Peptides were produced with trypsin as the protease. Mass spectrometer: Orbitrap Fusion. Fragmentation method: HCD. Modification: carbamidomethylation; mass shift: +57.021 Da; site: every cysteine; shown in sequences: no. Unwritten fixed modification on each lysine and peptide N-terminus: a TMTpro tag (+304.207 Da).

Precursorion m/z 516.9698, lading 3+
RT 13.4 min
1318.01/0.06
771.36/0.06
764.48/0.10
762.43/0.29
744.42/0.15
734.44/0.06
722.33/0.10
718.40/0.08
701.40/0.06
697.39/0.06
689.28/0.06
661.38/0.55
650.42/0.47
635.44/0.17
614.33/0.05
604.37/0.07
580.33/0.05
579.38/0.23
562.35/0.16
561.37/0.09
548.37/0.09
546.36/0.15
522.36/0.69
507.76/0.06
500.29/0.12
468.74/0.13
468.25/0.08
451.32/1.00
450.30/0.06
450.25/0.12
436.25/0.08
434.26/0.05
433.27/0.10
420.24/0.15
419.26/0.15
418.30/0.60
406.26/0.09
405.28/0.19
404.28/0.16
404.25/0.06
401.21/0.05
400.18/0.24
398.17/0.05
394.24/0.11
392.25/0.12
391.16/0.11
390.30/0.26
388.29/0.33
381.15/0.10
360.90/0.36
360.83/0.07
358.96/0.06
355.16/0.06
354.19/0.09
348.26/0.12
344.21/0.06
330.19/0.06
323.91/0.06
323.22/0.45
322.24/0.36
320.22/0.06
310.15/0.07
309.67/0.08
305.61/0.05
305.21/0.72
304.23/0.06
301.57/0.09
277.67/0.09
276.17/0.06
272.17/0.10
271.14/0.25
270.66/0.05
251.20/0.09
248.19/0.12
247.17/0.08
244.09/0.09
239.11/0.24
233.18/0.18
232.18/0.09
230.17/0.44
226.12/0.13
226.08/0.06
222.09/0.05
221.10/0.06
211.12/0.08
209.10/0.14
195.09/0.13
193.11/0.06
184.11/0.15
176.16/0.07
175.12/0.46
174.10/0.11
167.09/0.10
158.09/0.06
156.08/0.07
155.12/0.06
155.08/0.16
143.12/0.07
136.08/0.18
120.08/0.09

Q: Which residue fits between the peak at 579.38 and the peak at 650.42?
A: The two peaks differ by 71.04; this matches alanine (A), residue mass 71.04.

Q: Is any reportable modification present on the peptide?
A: Modifications to report: none.

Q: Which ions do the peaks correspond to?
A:
| m/z | ion |
|---|---|
| 451.32 | y1 |
| 579.38 | y2 |
| 650.42 | y3 |
| 394.24 | y4^2 |
| 418.30 | b1 |
| 546.36 | b2 |
| 661.38 | b3 |
| 762.43 | b4 |
| 450.25 | b5^2 |
| 561.37 | y2-18 |
| 562.35 | y2-17 |
| 436.25 | y5-17^2 |
| 744.42 | b4-18 |
| 390.30 | a1 |
| 734.44 | a4 |
| 310.15 | internal THA |
| 305.21 | tag ion |

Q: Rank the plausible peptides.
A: LQDTHAQK (confidence 0.99)

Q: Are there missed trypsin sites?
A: No, none.

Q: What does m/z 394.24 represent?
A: m/z: 394.24 | Ion: y4^2 | Description: the last 4 residues (HAQK), charge 2+